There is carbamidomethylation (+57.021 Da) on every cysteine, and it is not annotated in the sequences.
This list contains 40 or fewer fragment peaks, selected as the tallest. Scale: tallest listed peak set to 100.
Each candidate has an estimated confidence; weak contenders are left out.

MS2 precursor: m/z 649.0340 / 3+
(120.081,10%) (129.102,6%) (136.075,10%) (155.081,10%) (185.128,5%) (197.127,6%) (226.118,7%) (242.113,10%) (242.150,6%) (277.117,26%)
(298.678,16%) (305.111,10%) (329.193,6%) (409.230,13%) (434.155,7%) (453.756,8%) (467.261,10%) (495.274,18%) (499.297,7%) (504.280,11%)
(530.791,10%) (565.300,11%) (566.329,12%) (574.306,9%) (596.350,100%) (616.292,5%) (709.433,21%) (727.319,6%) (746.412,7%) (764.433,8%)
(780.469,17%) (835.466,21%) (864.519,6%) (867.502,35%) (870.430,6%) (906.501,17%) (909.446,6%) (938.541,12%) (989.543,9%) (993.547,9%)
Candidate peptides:
  VPGAQLPTAATASALPGLGPR (prob. 98%)
Error: +0.5 ppm
Share of listed intensity explained: 63%
Bonds covered: 12 of 20
From protein: Oxysterol-binding protein-related protein 7 (OSBPL7, Q9BZF2)
Protein positions: 161-181
Taxon: Homo sapiens
Measured neutral mass: 1944.080 Da
Assigned peaks: int(PG) 155.081; int(AL) 185.128; b2 197.127; int(PGA) 226.118; int(QL) 242.150; y6²⁺ 298.678; y3 329.193; int(PGAQL) 467.261; y5 499.297; b6 566.329; y6 596.350; y7 709.433; b8-H2O 746.412; b8 764.433; y8 780.469; b9 835.466; y9 867.502; b10 906.501; y10 938.541; b11-H2O 989.543

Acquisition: The biological material was derived from Homo sapiens. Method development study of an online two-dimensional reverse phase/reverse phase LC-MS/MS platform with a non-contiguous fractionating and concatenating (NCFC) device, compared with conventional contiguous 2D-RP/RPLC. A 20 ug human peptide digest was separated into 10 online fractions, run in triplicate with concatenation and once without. Sample details: fraction: 04. Digest: trypsin. Note that fragmentation was by HCD.